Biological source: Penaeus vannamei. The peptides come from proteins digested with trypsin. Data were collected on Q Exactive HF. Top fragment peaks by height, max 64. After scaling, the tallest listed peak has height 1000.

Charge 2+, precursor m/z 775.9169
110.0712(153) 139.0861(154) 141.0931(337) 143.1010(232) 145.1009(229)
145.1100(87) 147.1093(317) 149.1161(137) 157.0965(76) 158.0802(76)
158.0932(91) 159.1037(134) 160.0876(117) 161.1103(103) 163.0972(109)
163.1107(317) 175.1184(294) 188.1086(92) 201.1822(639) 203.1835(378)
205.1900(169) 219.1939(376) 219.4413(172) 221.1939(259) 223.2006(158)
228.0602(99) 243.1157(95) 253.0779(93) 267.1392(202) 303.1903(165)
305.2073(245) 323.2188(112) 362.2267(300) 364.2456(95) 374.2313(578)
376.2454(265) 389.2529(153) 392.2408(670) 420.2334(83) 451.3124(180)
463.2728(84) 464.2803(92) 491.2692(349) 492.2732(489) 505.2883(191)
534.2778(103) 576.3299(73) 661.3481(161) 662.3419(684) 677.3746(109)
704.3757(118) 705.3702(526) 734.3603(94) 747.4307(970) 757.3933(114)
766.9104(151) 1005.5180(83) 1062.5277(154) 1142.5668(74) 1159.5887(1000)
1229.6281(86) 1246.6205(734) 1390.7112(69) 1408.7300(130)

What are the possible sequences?
#1 [iTRAQ8plex]-SPGGTLC[Carbamidomethyl]GLQTR, firm

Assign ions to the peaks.
ion	m/z
y1	175.1184
y6	734.3603
y9	1005.5180
y10	1062.5277
y11	1159.5887
b1	392.2408
b5	704.3757
y1-NH3	158.0932
y11-NH3	1142.5668
a1	364.2456
precursor-H2O^2+	766.9104

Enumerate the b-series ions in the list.
b1 and b5.

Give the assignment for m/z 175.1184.
Identity of m/z 175.1184: y1 - the last residue (R), charge 1+.